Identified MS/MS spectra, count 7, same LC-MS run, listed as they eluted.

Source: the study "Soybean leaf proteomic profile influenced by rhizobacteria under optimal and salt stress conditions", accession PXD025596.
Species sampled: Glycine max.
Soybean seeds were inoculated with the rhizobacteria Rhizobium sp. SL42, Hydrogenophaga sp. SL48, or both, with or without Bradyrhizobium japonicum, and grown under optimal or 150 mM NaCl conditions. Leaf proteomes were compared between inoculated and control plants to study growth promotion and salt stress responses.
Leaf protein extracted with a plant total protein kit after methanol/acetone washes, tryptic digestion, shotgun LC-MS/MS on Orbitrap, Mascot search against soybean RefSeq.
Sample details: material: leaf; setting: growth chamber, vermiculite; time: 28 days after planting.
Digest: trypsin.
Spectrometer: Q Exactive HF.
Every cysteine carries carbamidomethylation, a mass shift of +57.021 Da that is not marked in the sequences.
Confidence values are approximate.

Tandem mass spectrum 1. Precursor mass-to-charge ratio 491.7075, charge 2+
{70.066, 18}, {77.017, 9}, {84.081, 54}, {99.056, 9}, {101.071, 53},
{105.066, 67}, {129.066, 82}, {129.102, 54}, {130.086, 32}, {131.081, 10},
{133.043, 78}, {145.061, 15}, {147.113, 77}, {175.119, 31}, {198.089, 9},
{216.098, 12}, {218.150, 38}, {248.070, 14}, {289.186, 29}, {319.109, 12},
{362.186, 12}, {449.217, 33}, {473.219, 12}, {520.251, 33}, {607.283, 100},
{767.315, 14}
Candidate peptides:
1. AGSCSACAAK	0.99
Assignments:
{70.066, 18} "n/a", {77.017, 9} "n/a", {84.081, 54} "K-NH3 immonium", {99.056, 9} "n/a", {101.071, 53} "a(2)",
{105.066, 67} "n/a", {129.066, 82} "b(2)", {129.102, 54} "y(1)-H2O", {130.086, 32} "y(1)-NH3", {131.081, 10} "n/a",
{133.043, 78} "C(cam) immonium", {145.061, 15} "int GS", {147.113, 77} "y(1)", {175.119, 31} "n/a", {198.089, 9} "b(3)-H2O",
{216.098, 12} "b(3)", {218.150, 38} "y(2)", {248.070, 14} "int SC", {289.186, 29} "y(3)", {319.109, 12} "int CSA",
{362.186, 12} "n/a", {449.217, 33} "y(4)", {473.219, 12} "n/a", {520.251, 33} "y(5)", {607.283, 100} "y(6)",
{767.315, 14} "y(7)"

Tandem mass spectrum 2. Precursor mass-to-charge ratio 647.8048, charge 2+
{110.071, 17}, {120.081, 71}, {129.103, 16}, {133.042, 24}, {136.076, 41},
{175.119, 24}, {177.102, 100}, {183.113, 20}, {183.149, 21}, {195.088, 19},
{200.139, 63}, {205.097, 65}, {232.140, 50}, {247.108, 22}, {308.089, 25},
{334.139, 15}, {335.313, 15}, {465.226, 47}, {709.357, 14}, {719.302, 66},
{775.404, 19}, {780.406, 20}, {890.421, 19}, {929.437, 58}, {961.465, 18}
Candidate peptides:
1. GFEADQGTAGVSR	0.90
Assignments:
{110.071, 17} "n/a", {120.081, 71} "F immonium", {129.103, 16} "n/a", {133.042, 24} "n/a", {136.076, 41} "n/a",
{175.119, 24} "y(1)", {177.102, 100} "a(2)", {183.113, 20} "n/a", {183.149, 21} "n/a", {195.088, 19} "n/a",
{200.139, 63} "n/a", {205.097, 65} "b(2)", {232.140, 50} "n/a", {247.108, 22} "n/a", {308.089, 25} "n/a",
{334.139, 15} "b(3)", {335.313, 15} "n/a", {465.226, 47} "n/a", {709.357, 14} "n/a", {719.302, 66} "n/a",
{775.404, 19} "y(8)", {780.406, 20} "n/a", {890.421, 19} "y(9)", {929.437, 58} "n/a", {961.465, 18} "y(10)"

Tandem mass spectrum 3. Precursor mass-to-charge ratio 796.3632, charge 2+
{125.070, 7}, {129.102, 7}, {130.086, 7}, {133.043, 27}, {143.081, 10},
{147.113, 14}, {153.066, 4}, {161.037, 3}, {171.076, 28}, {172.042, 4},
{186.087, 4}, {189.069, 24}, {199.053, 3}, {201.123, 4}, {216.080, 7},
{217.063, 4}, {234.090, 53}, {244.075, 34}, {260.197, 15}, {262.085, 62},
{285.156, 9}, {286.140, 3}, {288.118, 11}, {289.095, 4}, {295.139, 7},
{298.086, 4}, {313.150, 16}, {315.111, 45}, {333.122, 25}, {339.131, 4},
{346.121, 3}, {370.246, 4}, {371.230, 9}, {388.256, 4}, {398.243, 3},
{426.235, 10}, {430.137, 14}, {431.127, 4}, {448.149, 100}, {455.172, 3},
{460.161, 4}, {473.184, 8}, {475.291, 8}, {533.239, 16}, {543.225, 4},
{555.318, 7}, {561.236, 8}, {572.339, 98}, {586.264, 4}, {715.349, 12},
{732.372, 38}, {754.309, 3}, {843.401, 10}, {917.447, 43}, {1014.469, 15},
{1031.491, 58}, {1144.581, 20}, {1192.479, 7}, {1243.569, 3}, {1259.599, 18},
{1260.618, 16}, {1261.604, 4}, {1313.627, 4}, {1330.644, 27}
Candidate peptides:
1. CTADINGQCPSQLK	0.99
Assignments:
{125.070, 7} "n/a", {129.102, 7} "y(1)-H2O", {130.086, 7} "y(1)-NH3", {133.043, 27} "a(1)", {143.081, 10} "n/a",
{147.113, 14} "y(1)", {153.066, 4} "n/a", {161.037, 3} "n/a", {171.076, 28} "n/a", {172.042, 4} "n/a",
{186.087, 4} "int GQ", {189.069, 24} "n/a", {199.053, 3} "n/a", {201.123, 4} "n/a", {216.080, 7} "n/a",
{217.063, 4} "n/a", {234.090, 53} "a(2)", {244.075, 34} "b(2)-H2O", {260.197, 15} "y(2)", {262.085, 62} "b(2)",
{285.156, 9} "int ING", {286.140, 3} "n/a", {288.118, 11} "int TAD", {289.095, 4} "int QC", {295.139, 7} "int PSQ-H2O",
{298.086, 4} "n/a", {313.150, 16} "int PSQ", {315.111, 45} "b(3)-H2O", {333.122, 25} "b(3)", {339.131, 4} "n/a",
{346.121, 3} "int GQC", {370.246, 4} "y(3)-H2O", {371.230, 9} "y(3)-NH3", {388.256, 4} "y(3)", {398.243, 3} "n/a",
{426.235, 10} "int PSQL", {430.137, 14} "b(4)-H2O", {431.127, 4} "n/a", {448.149, 100} "b(4)", {455.172, 3} "n/a",
{460.161, 4} "int NGQC", {473.184, 8} "int QCPS", {475.291, 8} "y(4)", {533.239, 16} "a(5)", {543.225, 4} "b(5)-H2O",
{555.318, 7} "y(5)-NH3", {561.236, 8} "b(5)", {572.339, 98} "y(5)", {586.264, 4} "n/a", {715.349, 12} "y(6)-NH3",
{732.372, 38} "y(6)", {754.309, 3} "n/a", {843.401, 10} "y(7)-NH3", {917.447, 43} "y(8)", {1014.469, 15} "y(9)-NH3",
{1031.491, 58} "y(9)", {1144.581, 20} "y(10)", {1192.479, 7} "n/a", {1243.569, 3} "n/a", {1259.599, 18} "y(11)",
{1260.618, 16} "n/a", {1261.604, 4} "n/a", {1313.627, 4} "y(12)-NH3", {1330.644, 27} "y(12)"

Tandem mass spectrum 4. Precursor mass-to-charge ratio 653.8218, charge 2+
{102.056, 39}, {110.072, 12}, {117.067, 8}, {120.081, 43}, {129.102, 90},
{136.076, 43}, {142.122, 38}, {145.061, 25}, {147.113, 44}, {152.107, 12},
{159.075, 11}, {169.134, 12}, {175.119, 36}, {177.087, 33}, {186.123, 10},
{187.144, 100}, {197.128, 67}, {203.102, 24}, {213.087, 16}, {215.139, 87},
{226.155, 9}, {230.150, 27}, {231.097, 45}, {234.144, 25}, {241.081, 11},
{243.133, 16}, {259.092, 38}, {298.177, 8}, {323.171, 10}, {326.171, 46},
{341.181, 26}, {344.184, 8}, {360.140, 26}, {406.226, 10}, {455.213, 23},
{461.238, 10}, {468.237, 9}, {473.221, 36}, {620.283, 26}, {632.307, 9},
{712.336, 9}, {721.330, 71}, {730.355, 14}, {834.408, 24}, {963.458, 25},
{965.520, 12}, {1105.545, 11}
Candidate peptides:
1. LTEEITKEEGSA	0.99
Assignments:
{102.056, 39} "E immonium", {110.072, 12} "n/a", {117.067, 8} "int GS-CO", {120.081, 43} "n/a", {129.102, 90} "n/a",
{136.076, 43} "n/a", {142.122, 38} "n/a", {145.061, 25} "int GS", {147.113, 44} "n/a", {152.107, 12} "n/a",
{159.075, 11} "y(2)-H2O", {169.134, 12} "n/a", {175.119, 36} "n/a", {177.087, 33} "y(2)", {186.123, 10} "n/a",
{187.144, 100} "a(2)", {197.128, 67} "b(2)-H2O", {203.102, 24} "int TE-CO", {213.087, 16} "int TE-H2O", {215.139, 87} "b(2)",
{226.155, 9} "n/a", {230.150, 27} "int TK", {231.097, 45} "int TE", {234.144, 25} "n/a", {241.081, 11} "int EE-H2O",
{243.133, 16} "int EI", {259.092, 38} "int EE", {298.177, 8} "n/a", {323.171, 10} "n/a", {326.171, 46} "b(3)-H2O",
{341.181, 26} "n/a", {344.184, 8} "b(3)", {360.140, 26} "int TEE", {406.226, 10} "n/a", {455.213, 23} "b(4)-H2O",
{461.238, 10} "n/a", {468.237, 9} "n/a", {473.221, 36} "b(4)", {620.283, 26} "y(6)", {632.307, 9} "n/a",
{712.336, 9} "n/a", {721.330, 71} "y(7)", {730.355, 14} "n/a", {834.408, 24} "y(8)", {963.458, 25} "y(9)",
{965.520, 12} "n/a", {1105.545, 11} "n/a"

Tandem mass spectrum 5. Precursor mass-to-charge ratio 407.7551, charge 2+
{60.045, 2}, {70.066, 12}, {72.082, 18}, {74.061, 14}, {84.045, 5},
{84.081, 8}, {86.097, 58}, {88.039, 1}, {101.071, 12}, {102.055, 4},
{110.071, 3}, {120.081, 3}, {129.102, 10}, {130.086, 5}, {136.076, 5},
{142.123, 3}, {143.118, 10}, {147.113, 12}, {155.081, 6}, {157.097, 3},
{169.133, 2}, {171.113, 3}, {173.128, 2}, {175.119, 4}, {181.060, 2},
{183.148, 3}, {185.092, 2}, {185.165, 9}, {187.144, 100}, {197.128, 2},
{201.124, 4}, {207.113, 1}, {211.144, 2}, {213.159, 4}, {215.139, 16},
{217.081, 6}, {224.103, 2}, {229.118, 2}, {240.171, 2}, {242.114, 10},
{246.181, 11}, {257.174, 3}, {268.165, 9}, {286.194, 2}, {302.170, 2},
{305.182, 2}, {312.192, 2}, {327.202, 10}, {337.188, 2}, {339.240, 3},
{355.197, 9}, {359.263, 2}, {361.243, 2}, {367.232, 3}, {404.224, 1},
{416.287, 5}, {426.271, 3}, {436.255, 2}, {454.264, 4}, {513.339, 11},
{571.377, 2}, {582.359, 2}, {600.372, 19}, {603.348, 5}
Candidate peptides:
1. TLSPGIVK	0.99
Assignments:
{60.045, 2} "S immonium", {70.066, 12} "P immonium", {72.082, 18} "V immonium", {74.061, 14} "a(1)", {84.045, 5} "n/a",
{84.081, 8} "K-NH3 immonium", {86.097, 58} "L/I immonium", {88.039, 1} "n/a", {101.071, 12} "n/a", {102.055, 4} "n/a",
{110.071, 3} "n/a", {120.081, 3} "n/a", {129.102, 10} "y(1)-H2O", {130.086, 5} "y(1)-NH3", {136.076, 5} "n/a",
{142.123, 3} "n/a", {143.118, 10} "int GI-CO", {147.113, 12} "y(1)", {155.081, 6} "int PG", {157.097, 3} "int SP-CO",
{169.133, 2} "n/a", {171.113, 3} "int GI", {173.128, 2} "int LS-CO", {175.119, 4} "n/a", {181.060, 2} "n/a",
{183.148, 3} "n/a", {185.092, 2} "int SP", {185.165, 9} "int IV-CO", {187.144, 100} "a(2)", {197.128, 2} "b(2)-H2O",
{201.124, 4} "int LS", {207.113, 1} "n/a", {211.144, 2} "n/a", {213.159, 4} "int IV", {215.139, 16} "b(2)",
{217.081, 6} "n/a", {224.103, 2} "int SPG-H2O", {229.118, 2} "n/a", {240.171, 2} "n/a", {242.114, 10} "int SPG",
{246.181, 11} "y(2)", {257.174, 3} "y(5)++", {268.165, 9} "int PGI", {286.194, 2} "n/a", {302.170, 2} "b(3)",
{305.182, 2} "n/a", {312.192, 2} "n/a", {327.202, 10} "n/a", {337.188, 2} "n/a", {339.240, 3} "n/a",
{355.197, 9} "int LSPG", {359.263, 2} "y(3)", {361.243, 2} "n/a", {367.232, 3} "int PGIV", {404.224, 1} "n/a",
{416.287, 5} "y(4)", {426.271, 3} "n/a", {436.255, 2} "n/a", {454.264, 4} "n/a", {513.339, 11} "y(5)",
{571.377, 2} "n/a", {582.359, 2} "y(6)-H2O", {600.372, 19} "y(6)", {603.348, 5} "n/a"

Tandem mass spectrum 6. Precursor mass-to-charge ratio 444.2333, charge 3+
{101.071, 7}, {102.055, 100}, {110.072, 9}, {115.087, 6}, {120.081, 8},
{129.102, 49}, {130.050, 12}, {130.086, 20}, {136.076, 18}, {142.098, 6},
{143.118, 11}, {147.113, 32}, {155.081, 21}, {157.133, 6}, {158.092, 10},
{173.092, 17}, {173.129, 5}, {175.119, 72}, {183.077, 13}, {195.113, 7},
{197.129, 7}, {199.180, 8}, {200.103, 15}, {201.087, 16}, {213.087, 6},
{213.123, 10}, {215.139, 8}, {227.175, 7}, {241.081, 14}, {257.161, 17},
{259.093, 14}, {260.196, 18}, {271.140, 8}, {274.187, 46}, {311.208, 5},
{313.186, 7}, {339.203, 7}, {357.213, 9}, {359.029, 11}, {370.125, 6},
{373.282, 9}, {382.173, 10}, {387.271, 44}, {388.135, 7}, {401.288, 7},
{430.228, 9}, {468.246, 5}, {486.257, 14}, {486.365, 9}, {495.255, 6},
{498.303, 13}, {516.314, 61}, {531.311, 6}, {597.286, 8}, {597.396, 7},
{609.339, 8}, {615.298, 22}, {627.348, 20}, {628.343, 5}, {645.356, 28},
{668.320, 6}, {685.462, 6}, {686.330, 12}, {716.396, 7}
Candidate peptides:
1. KVEEEAEEIVR	0.99
Assignments:
{101.071, 7} "n/a", {102.055, 100} "E immonium", {110.072, 9} "n/a", {115.087, 6} "n/a", {120.081, 8} "n/a",
{129.102, 49} "n/a", {130.050, 12} "n/a", {130.086, 20} "n/a", {136.076, 18} "n/a", {142.098, 6} "n/a",
{143.118, 11} "n/a", {147.113, 32} "n/a", {155.081, 21} "n/a", {157.133, 6} "n/a", {158.092, 10} "y(1)-NH3",
{173.092, 17} "int EA-CO", {173.129, 5} "n/a", {175.119, 72} "y(1)", {183.077, 13} "int EA-H2O", {195.113, 7} "n/a",
{197.129, 7} "n/a", {199.180, 8} "n/a", {200.103, 15} "n/a", {201.087, 16} "int EA", {213.087, 6} "n/a",
{213.123, 10} "n/a", {215.139, 8} "n/a", {227.175, 7} "n/a", {241.081, 14} "int EE-H2O", {257.161, 17} "y(2)-NH3",
{259.093, 14} "int EE", {260.196, 18} "n/a", {271.140, 8} "n/a", {274.187, 46} "y(2)", {311.208, 5} "n/a",
{313.186, 7} "n/a", {339.203, 7} "b(3)-H2O", {357.213, 9} "b(3)", {359.029, 11} "n/a", {370.125, 6} "int EEE-H2O",
{373.282, 9} "n/a", {382.173, 10} "n/a", {387.271, 44} "y(3)", {388.135, 7} "int EEE", {401.288, 7} "n/a",
{430.228, 9} "n/a", {468.246, 5} "b(4)-H2O", {486.257, 14} "b(4)", {486.365, 9} "n/a", {495.255, 6} "n/a",
{498.303, 13} "y(4)-H2O", {516.314, 61} "y(4)", {531.311, 6} "n/a", {597.286, 8} "b(5)-H2O", {597.396, 7} "n/a",
{609.339, 8} "n/a", {615.298, 22} "b(5)", {627.348, 20} "y(5)-H2O", {628.343, 5} "n/a", {645.356, 28} "y(5)",
{668.320, 6} "b(6)-H2O", {685.462, 6} "n/a", {686.330, 12} "b(6)", {716.396, 7} "y(6)"

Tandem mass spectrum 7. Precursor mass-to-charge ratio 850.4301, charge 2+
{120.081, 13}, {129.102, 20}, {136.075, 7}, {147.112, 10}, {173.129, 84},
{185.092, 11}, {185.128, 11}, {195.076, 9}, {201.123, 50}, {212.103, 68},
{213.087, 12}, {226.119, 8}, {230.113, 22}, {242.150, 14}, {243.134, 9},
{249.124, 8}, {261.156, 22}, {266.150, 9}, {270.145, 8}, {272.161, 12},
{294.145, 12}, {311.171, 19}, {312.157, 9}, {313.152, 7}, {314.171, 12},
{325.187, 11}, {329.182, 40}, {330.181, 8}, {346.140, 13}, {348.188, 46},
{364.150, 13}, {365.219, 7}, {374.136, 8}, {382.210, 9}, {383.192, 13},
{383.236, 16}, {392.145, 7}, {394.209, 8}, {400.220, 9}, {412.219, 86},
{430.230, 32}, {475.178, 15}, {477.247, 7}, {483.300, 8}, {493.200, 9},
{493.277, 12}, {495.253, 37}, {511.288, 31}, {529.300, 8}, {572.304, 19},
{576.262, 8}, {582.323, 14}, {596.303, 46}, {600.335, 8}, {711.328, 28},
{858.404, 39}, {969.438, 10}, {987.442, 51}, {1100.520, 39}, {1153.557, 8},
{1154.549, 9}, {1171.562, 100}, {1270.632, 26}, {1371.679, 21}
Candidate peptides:
1. SLQTVAIEFDTFSNK	0.99
Assignments:
{120.081, 13} "F immonium", {129.102, 20} "y(1)-H2O", {136.075, 7} "n/a", {147.112, 10} "y(1)", {173.129, 84} "a(2)",
{185.092, 11} "n/a", {185.128, 11} "int AI", {195.076, 9} "n/a", {201.123, 50} "b(2)", {212.103, 68} "int QT-H2O",
{213.087, 12} "n/a", {226.119, 8} "n/a", {230.113, 22} "int QT", {242.150, 14} "int LQ", {243.134, 9} "int IE",
{249.124, 8} "int TF", {261.156, 22} "y(2)", {266.150, 9} "n/a", {270.145, 8} "n/a", {272.161, 12} "int TVA",
{294.145, 12} "n/a", {311.171, 19} "b(3)-H2O", {312.157, 9} "b(3)-NH3", {313.152, 7} "n/a", {314.171, 12} "int AIE",
{325.187, 11} "n/a", {329.182, 40} "b(3)", {330.181, 8} "y(3)-H2O", {346.140, 13} "int FDT-H2O", {348.188, 46} "y(3)",
{364.150, 13} "int FDT", {365.219, 7} "n/a", {374.136, 8} "int EFD-H2O", {382.210, 9} "n/a", {383.192, 13} "n/a",
{383.236, 16} "n/a", {392.145, 7} "int EFD", {394.209, 8} "n/a", {400.220, 9} "int QTVA", {412.219, 86} "b(4)-H2O",
{430.230, 32} "b(4)", {475.178, 15} "n/a", {477.247, 7} "y(4)-H2O", {483.300, 8} "n/a", {493.200, 9} "n/a",
{493.277, 12} "n/a", {495.253, 37} "y(4)", {511.288, 31} "b(5)-H2O", {529.300, 8} "b(5)", {572.304, 19} "n/a",
{576.262, 8} "n/a", {582.323, 14} "b(6)-H2O", {596.303, 46} "y(5)", {600.335, 8} "b(6)", {711.328, 28} "y(6)",
{858.404, 39} "y(7)", {969.438, 10} "y(8)-H2O", {987.442, 51} "y(8)", {1100.520, 39} "y(9)", {1153.557, 8} "y(10)-H2O",
{1154.549, 9} "n/a", {1171.562, 100} "y(10)", {1270.632, 26} "y(11)", {1371.679, 21} "y(12)"